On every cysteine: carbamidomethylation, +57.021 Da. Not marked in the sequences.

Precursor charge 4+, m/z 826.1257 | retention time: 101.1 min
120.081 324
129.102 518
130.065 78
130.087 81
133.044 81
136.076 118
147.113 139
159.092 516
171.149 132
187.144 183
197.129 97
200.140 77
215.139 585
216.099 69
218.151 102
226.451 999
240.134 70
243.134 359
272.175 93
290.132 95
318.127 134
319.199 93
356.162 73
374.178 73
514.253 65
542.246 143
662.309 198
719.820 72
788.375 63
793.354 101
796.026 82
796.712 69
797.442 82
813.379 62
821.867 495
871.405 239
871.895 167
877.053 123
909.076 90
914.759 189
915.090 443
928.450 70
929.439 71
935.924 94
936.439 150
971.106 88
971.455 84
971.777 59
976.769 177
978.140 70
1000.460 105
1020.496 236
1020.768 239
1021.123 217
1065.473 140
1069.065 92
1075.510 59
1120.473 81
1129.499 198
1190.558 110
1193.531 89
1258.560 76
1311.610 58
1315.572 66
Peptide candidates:
#1 ELMWLNEKEEEEVGFDWSDRNTNMTAK (0.99)
PTMs: none; Formula: C142H213N37O50S2; Intensity explained: 59%; Bond coverage: 16 of 26; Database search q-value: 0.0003; Source protein: Plectin (PLEC, Q15149); Position in protein: 765-791; Organism: Homo sapiens; Order taken from the database: E1-L2, N6-E7, W17-M24
Peak assignments:
* 120.081 = immonium F
* 129.102 = y1-H2O+
* 130.087 = y1-NH3+
* 147.113 = y1+
* 159.092 = immonium W
* 200.140 = y2-H2O+
* 215.139 = a2+
* 216.099 = int NT
* 218.151 = y2+
* 243.134 = b2+
* 290.132 = int MW-CO
* 318.127 = int MW
* 319.199 = y3+
* 356.162 = b3-H2O+
* 374.178 = b3+
* 514.253 = b8-NH3++
* 542.246 = b4-H2O+
* 662.309 = y11++
* 719.820 = y12++
* 793.354 = y13++
* 796.026 = y20+++
* 821.867 = y14++
* 871.405 = y15++
* 877.053 = y22+++
* 914.759 = y23+++
* 915.090 = y23+++ M+1
* 935.924 = y16++
* 976.769 = y24+++
* 1000.460 = y17++
* 1120.473 = y19-H2O++
* 1129.499 = y19++
* 1193.531 = y20++

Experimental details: The sample was obtained from Homo sapiens. Recorded for this sample: material: decellularized placental extracellular matrix. Proteolysis was carried out with trypsin. Acquisition was done on Orbitrap Exploris 480.